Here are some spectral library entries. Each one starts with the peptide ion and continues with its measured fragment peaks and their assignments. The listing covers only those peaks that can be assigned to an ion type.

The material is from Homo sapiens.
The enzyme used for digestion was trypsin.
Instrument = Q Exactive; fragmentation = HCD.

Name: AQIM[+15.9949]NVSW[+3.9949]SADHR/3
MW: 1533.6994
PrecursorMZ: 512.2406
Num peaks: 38
101.071 4 immonium Q
110.071 7 immonium H
172.108 4 a2
175.119 25 y1
183.076 29 b2-NH3
186.124 11 int NV-CO
200.103 52 b2
214.118 4 int NV
261.127 12 int IM[+15.9949]
262.085 14 int M[+15.9949]N
278.112 5 int SW[+3.9949]
312.177 100 y2
324.130 4 int ADH
361.154 12 int M[+15.9949]NV
375.169 14 int IM[+15.9949]N
427.204 8 y3
431.692 4 y7++
460.220 4 b4
474.238 6 int IM[+15.9949]NV
498.242 16 y4
538.248 4 y9++
557.236 5 b5-NH3
574.262 6 b5
579.765 4 y10-CH4SO++
585.273 56 y5
603.258 4 y10-NH3++
611.766 7 y10++
636.309 5 y11-CH4SO++
668.307 5 y11++
673.332 5 b6
758.320 7 y6-NH3
775.346 29 y6
844.367 9 y7-H2O
845.359 5 y7-NH3
862.378 59 y7
961.448 10 y8
1058.465 4 y9-NH3
1075.489 21 y9
Certainty: high

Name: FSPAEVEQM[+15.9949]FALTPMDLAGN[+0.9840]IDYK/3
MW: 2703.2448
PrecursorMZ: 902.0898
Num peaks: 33
120.081 43 immonium F
129.102 10 y1-H2O
130.086 8 y1-NH3
147.113 17 y1
201.105 14 int PM-CO
207.112 8 a2
229.099 8 int PM
235.106 8 b2
298.139 19 int PAE
310.176 30 y2
344.126 28 int PMD
366.148 4 int M[+15.9949]FA
397.208 14 int PAEV
425.203 12 y3
445.174 5 int TPMD
457.210 5 int PMDL
514.228 5 b5-H2O
528.249 5 int PMDLA
532.240 14 b5
538.284 15 y4
619.291 25 y11++
631.307 14 b6
669.815 8 y12++
710.333 31 y6
781.372 27 y7
894.450 20 y8
1009.481 28 y9
1035.453 15 b9
1140.519 16 y10
1182.503 4 b10
1237.577 100 y11
1253.549 10 b11
1338.626 19 y12
Certainty: high

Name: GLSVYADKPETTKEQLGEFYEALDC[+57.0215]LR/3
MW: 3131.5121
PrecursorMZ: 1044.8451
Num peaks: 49
136.076 11 immonium Y
143.118 22 a2
171.112 18 b2
175.119 10 y1
187.071 6 int AD
240.134 27 b3-H2O
244.129 8 int DK
258.145 37 b3
329.218 7 a4
339.202 36 b4-H2O
350.134 7 int YAD
357.213 12 b4
448.233 30 y3
478.229 9 int YADK
492.282 8 a5
502.266 6 b5-H2O
520.275 8 b5
563.261 16 y4
676.342 15 y5
688.335 24 b7-H2O
706.339 7 b7
747.379 32 y6
751.379 6 b14-H2O++
760.384 9 b14++
824.411 12 b15++
834.432 7 b8
876.423 31 y7
880.956 9 b16++
935.952 6 y15++
973.986 7 b18++
988.141 7 y25+++
1038.839 8 precursor-H2O+++
1039.489 64 y8
1060.531 6 b10
1141.541 7 y19-NH3++
1150.047 47 y19++
1186.553 55 y9
1205.591 6 y20-NH3++
1214.095 23 y20++
1262.622 12 b12
1271.609 14 y21++
1298.620 6 y22-NH3++
1307.128 23 y22++
1315.595 21 y10
1372.618 100 y11
1388.658 27 y23++
1485.701 33 y12
1613.761 15 y13
1742.798 12 y14
Certainty: very high

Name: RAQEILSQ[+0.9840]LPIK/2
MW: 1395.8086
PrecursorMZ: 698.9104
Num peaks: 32
102.055 5 immonium E
129.102 18 y1-H2O
130.086 14 y1-NH3
147.113 33 y1
183.149 19 int LP-CO
199.071 2 int SQ[+0.9840]-H2O
211.144 14 int LP
217.081 2 int SQ[+0.9840]
260.197 8 y2
339.238 3 y3-H2O
357.249 64 y3
390.720 5 b7-H2O++
399.725 3 b7++
455.242 9 b8-H2O++
464.248 4 b8++
470.333 15 y4
485.245 3 b4
520.789 3 b9++
598.329 8 b5
686.406 3 y6
690.397 7 precursor-NH3++
711.412 10 b6
780.436 5 b7-H2O
798.445 8 b7
899.491 11 a8
910.460 4 b8-NH3
927.487 100 b8
1012.576 31 a9
1023.552 4 b9-NH3
1040.571 95 b9
1222.714 18 a11
1250.708 19 b11
Certainty: very high